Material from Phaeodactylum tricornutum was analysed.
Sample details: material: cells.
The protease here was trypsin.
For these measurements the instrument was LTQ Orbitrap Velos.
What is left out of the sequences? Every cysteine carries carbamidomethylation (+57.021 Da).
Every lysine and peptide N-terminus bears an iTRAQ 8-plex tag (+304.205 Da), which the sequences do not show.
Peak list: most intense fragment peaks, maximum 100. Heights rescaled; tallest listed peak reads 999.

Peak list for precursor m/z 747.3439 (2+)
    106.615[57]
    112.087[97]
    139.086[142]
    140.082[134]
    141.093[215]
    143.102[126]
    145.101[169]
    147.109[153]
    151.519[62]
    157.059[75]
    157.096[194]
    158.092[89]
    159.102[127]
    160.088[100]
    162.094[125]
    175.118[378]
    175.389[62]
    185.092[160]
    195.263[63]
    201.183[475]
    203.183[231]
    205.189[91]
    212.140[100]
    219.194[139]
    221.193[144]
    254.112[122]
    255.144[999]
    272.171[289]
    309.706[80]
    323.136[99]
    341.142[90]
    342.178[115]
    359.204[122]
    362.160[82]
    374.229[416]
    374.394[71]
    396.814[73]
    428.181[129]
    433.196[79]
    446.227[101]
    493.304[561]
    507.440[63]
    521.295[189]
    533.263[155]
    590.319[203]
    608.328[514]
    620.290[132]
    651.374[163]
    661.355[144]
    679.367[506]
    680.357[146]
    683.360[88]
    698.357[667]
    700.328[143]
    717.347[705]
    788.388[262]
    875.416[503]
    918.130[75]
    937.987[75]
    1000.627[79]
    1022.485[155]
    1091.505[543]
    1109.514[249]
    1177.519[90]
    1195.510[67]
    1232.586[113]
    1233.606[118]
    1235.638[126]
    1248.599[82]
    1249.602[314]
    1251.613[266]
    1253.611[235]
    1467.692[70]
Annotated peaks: y1 at 175.118; y2 at 272.171; y3 at 359.204; y4 at 446.227; y5 at 533.263; y6 at 620.290; y7 at 717.347; y8 at 788.388; y9 at 875.416; y10 at 1022.485; y1-NH3 at 158.092; y2-NH3 at 255.144; y3-NH3 at 342.178; y7-NH3 at 700.328; b2-H3PO4 at 521.295; b3-H3PO4 at 608.328; b4-H3PO4 at 679.367; p-H3PO4²⁺ at 698.357; internal-PS-CO at 157.096; internal-PS at 185.092; imm R-NH3 at 112.087
Top hit: S[+79.9663]FSAPSSSSPR [99%]
Formula: C53[13C]7H97N17[15N]O24P
Precursor mass error: -8.9 ppm
Cleavages seen: 10 of 10
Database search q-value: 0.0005
Source protein: Uncharacterized protein (PHATRDRAFT_49258, B7GA06)
Protein positions: 491-501
Organism: Phaeodactylum tricornutum
Neutral mass: 1492.673 Da